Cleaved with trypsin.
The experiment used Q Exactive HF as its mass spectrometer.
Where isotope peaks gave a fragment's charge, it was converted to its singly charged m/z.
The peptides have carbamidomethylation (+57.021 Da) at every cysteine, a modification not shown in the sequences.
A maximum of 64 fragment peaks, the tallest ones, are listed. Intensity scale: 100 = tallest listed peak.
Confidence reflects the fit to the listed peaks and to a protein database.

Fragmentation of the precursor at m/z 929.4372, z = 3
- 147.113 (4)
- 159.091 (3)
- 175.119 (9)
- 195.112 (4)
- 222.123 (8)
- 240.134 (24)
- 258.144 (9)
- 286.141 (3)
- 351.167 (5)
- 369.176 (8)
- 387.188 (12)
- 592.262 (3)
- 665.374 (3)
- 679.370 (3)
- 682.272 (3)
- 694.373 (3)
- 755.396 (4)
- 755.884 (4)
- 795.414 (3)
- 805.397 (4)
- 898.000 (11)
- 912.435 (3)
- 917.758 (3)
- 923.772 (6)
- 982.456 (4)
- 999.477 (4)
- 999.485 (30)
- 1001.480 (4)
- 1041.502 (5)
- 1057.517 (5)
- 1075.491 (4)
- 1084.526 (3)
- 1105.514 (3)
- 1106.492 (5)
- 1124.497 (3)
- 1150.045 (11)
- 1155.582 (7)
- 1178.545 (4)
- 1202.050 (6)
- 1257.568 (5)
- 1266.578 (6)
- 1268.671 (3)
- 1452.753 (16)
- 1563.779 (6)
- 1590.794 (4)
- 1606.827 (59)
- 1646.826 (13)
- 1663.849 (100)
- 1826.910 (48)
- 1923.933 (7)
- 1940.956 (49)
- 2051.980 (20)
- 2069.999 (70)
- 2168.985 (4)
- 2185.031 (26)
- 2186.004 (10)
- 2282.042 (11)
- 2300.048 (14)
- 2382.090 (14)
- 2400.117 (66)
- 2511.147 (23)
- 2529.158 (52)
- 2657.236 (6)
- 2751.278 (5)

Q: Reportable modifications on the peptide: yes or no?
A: Negative.

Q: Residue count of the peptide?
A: A total of 24 residues.

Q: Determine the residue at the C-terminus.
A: Arginine (R).

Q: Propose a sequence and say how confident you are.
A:
#1 EKETNDENYGPGPSLRPPNVACWR (near certain, 99%)

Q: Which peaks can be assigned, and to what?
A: immonium W 159.09, y1 175.12, internal PP 195.11, b2-H2O 240.13, b2 258.14, b3-H2O 369.18, b3 387.19, y4 592.26, y13^2 755.40, y8-NH3 982.46, y8 999.49, y20^2 1150.05, y9 1155.58, y10 1268.67, y12 1452.75, y14 1606.83, y15-NH3 1646.83, y15 1663.85, y16 1826.91, y17-NH3 1923.93, y17 1940.96, y18-H2O 2051.98, y18 2070.00, y19 2185.03, y20-NH3 2282.04, y21-H2O 2382.09, y21 2400.12, y22-H2O 2511.15, y22 2529.16, y23 2657.24

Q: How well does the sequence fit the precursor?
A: The computed m/z is 929.4366; the error is therefore +0.7 ppm.